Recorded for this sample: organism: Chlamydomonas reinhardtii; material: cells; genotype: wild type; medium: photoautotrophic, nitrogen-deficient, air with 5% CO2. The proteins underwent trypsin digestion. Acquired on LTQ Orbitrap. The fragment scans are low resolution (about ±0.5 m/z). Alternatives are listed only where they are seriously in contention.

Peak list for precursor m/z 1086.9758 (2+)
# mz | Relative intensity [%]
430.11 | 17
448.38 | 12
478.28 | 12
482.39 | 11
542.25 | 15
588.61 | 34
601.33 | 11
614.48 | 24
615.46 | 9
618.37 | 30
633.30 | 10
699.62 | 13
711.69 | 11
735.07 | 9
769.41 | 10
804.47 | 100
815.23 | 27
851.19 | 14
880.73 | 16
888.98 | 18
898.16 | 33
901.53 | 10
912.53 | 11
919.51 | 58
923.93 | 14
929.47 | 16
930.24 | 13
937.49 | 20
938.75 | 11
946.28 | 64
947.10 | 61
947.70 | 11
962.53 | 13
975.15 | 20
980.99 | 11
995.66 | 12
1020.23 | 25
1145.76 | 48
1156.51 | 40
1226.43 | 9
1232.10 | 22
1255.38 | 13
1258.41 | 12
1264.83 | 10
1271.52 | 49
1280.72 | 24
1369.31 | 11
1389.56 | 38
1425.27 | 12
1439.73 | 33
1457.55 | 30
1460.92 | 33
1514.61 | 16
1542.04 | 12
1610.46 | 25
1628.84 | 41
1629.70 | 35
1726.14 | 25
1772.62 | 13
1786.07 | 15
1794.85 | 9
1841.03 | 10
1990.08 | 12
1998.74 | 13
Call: IS(+79.97)PS(+79.97)PAAEDLIDSVGLSGER, probability 0.99
Modified residues: phosphorylation on S2 and phosphorylation on S4
Molecular formula: C85H143N23O39P2
Error: -0.8 ppm
Matched intensity: 45%
Precursor neutral mass: 2171.937 Da
Residues the ladder does not order: I1-S4, P5-A6, E8-D9, S13-V14, G15-L16, S17-E19
Peak identities: 448.38 [y4] | 601.33 [y6-NH3] | 618.37 [y6] | 804.47 [y8] | 815.23 [y16^2 or b8-H3PO4] | 898.16 [y18-H3PO4^2] | 901.53 [y9-H2O] | 919.51 [y9] | 1145.76 [y11] | 1156.51 [b11-H3PO4] | 1271.52 [b12-H3PO4] | 1389.56 [y13] | 1457.55 [b14-H3PO4] | 1460.92 [y14] | 1514.61 [b15-H3PO4] | 1628.84 [y16] | 1629.70 [y16 isotope] | 1794.85 [y18-H3PO4 or b17-H2O] | 1998.74 [b19]